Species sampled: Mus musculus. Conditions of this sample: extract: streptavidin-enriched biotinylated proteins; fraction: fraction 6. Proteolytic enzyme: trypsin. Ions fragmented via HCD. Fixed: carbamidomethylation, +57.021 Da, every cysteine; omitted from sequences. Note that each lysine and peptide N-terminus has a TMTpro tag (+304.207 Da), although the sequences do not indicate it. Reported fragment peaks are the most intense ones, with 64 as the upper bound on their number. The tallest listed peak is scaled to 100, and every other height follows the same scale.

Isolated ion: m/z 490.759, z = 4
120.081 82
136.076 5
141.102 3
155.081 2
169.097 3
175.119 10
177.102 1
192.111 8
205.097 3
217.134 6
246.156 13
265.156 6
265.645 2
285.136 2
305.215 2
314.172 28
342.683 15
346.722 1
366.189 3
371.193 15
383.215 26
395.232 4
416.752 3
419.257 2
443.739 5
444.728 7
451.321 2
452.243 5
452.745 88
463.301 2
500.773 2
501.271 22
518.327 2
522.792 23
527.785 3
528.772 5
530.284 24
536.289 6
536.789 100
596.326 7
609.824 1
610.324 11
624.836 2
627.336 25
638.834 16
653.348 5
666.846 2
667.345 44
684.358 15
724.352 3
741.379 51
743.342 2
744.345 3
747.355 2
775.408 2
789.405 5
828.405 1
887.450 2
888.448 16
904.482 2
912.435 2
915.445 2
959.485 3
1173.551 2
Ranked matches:
- GGVRDDPAFGGPFHAR, 0.99
Chemical formula: C81[13C]7H131N25[15N]2O24
Matched intensity: 88%
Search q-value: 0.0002
From protein: Mitochondrial outer membrane protein SLC25A46 (Slc25a46, Q9CQS4)
Neutral mass: 1959.007 Da
Ion assignments: 175.119 -> y(1)+; 246.156 -> y(2)+; 383.215 -> y(3)+; 192.111 -> y(3)++; 530.284 -> y(4)+; 265.645 -> y(4)++; 627.336 -> y(5)+; 314.172 -> y(5)++; 684.358 -> y(6)+; 342.683 -> y(6)++; 741.379 -> y(7)+; 371.193 -> y(7)++; 888.448 -> y(8)+; 444.728 -> y(8)++; 959.485 -> y(9)+; 528.772 -> y(10)++; 419.257 -> b(2)+; 518.327 -> b(3)+; 395.232 -> b(5)++; 904.482 -> b(6)+; 452.745 -> b(6)++; 501.271 -> b(7)++; 536.789 -> b(8)++; 610.324 -> b(9)++; 638.834 -> b(10)++; 667.345 -> b(11)++; 789.405 -> b(13)++; 366.189 -> y(3)-NH3+; 724.352 -> y(7)-NH3+; 887.450 -> b(6)-NH3+; 443.739 -> b(6)-H2O++; 527.785 -> b(8)-H2O++; 141.102 -> int(PA-CO); 155.081 -> int(GP); 169.097 -> int(PA); 177.102 -> int(FG-CO); 205.097 -> int(FG); 285.136 -> int(FH); 120.081 -> immonium F; 305.215 -> tag ion